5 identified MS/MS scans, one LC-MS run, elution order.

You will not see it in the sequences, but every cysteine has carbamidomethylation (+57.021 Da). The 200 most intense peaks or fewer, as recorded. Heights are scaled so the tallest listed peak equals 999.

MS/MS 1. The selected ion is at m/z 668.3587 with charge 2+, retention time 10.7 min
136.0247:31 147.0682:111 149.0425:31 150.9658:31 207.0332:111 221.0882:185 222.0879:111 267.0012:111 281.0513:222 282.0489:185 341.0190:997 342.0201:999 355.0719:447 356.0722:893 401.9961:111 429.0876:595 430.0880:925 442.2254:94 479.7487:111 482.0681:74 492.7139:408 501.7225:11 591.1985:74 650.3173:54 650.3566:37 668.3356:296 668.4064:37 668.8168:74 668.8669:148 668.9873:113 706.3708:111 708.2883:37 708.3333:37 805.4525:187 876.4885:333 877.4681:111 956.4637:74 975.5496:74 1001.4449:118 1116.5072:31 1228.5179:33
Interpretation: ASTTVAVSSQSLGK (90%)
What each peak is: y9 (876.4885) | y8 (805.4525) | y7 (706.3708) | b5-H2O (442.2254) | y10 (975.5496)

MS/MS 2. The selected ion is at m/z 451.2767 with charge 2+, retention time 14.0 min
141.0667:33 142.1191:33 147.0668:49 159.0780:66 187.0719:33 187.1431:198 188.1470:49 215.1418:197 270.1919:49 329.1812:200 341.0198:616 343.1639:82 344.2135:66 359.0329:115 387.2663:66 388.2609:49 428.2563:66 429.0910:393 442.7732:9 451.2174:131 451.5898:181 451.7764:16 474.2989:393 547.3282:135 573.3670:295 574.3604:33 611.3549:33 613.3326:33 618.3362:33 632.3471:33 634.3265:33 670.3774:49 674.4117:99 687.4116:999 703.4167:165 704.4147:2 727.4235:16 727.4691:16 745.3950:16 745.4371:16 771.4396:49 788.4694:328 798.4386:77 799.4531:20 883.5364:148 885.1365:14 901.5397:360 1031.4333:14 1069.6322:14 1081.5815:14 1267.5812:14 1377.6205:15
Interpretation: LTNVSLVR (99%)
What each peak is: y6 (687.4116) | y4 (474.2989) | parent (901.5397) | y7 (788.4694) | y5 (573.3670) | b3 (329.1812) | a2 (187.1431) | b2 (215.1418) | y6 2+ (344.2135) | y3 (387.2663) | b4 (428.2563) | a2 isotope (188.1470) | y6-NH3 (670.3774) | y7-NH3 (771.4396) | b7 (727.4235)

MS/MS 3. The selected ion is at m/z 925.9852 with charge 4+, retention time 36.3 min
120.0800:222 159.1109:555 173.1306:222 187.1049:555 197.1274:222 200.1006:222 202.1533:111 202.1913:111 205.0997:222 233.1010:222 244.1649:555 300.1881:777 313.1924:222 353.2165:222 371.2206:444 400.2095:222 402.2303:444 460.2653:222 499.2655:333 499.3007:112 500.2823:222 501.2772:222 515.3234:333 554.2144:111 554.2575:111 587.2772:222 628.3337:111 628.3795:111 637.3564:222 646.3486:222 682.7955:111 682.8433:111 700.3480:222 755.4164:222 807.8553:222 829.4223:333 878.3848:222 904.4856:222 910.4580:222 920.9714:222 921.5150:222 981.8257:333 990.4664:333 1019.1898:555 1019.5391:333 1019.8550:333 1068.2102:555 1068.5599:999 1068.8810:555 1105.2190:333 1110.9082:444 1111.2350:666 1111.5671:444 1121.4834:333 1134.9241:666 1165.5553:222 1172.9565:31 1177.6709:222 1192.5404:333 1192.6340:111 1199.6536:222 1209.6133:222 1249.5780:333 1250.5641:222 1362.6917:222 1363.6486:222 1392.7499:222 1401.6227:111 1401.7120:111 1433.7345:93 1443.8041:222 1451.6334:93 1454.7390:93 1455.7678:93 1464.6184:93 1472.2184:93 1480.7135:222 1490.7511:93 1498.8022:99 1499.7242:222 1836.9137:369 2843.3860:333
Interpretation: SVLAQFLVDAGIRPVSIASYNHLGNNDGYNLSAPK (90%)
What each peak is: b3 (300.1881) | y31 3+ isotope (1111.2350) | a2 (159.1109) | b2 (187.1049) | y2 (244.1649) | y29 3+ (1019.1898) | y30 3+ (1068.2102) | b4 (371.2206) | y4 (402.2303) | y31 3+ (1110.9082) | y31 3+ 2nd isotope (1111.5671) | y5 (515.3234) | y11 (1192.5404) | y12 (1249.5780) | y27 (2843.3860) | F immonium (120.0800) | b4-H2O (353.2165) | b6 (646.3486) | y13 (1362.6917) | y14 (1499.7242) | b6-H2O (628.3337)

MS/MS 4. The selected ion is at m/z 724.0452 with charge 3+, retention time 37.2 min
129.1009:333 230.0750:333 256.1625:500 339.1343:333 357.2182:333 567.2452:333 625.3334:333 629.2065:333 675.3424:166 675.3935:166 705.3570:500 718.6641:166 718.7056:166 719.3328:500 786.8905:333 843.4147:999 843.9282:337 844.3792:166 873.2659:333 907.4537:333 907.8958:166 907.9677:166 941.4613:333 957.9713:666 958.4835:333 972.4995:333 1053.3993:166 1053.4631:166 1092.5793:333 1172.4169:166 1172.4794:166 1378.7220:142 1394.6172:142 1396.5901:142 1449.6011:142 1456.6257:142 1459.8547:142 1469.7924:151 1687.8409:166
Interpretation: AALTQIYESLRQELSEYR (90%)
What each peak is: y13 2+ (843.4147) | y15 2+ (957.9713) | b3 (256.1625) | y11 2+ (705.3570) | b15-NH3 2+ (843.9282) | b4 (357.2182) | y12 2+ (786.8905) | y14 2+ (907.4537) | b16-H2O 2+ (907.9677)

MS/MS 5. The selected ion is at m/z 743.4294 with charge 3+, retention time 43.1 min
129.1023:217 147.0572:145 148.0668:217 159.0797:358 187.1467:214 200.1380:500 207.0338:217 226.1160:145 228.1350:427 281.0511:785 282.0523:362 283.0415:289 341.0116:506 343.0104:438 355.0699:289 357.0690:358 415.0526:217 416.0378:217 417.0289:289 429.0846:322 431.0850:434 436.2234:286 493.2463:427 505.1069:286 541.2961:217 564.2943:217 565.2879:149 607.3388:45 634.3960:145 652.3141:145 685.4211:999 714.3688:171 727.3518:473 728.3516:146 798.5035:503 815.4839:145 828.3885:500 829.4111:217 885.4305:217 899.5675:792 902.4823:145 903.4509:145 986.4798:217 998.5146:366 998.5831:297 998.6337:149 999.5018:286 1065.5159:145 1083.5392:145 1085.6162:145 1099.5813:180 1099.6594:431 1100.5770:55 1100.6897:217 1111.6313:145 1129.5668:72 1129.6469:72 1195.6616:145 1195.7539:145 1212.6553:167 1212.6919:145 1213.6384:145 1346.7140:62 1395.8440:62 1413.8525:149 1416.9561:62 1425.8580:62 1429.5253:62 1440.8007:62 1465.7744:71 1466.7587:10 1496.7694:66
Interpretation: NLTSAESLSLLTVTIPQILSK (90%)
What each peak is: y6 (685.4211) | y8 (899.5675) | y7 (798.5035) | a2 (200.1380) | y10 (1099.6594) | b2 (228.1350) | b10-H2O (998.5146) | b10-NH3 (999.5018) | y1-H2O (129.1023) | b9-H2O (885.4305) | b12-H2O (1212.6553) | y9 (998.6337) | b9 (903.4509) | y11-NH3 (1195.7539) | b12-NH3 (1213.6384) | y13-NH3 (1395.8440)

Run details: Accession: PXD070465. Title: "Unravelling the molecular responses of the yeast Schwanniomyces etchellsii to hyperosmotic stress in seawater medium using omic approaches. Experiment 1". Cells lysed, protein cleaned on 1D SDS-PAGE gel, trypsin digestion; nanoLC C18, 45 min gradient, TripleTOF 6600plus in SWATH mode, spectral library from gel slices. Sample details: organism: Schwanniomyces etchellsii; strain: CECT 11406; material: yeast cells. Proteins were digested with trypsin. Data were collected on TripleTOF 6600+.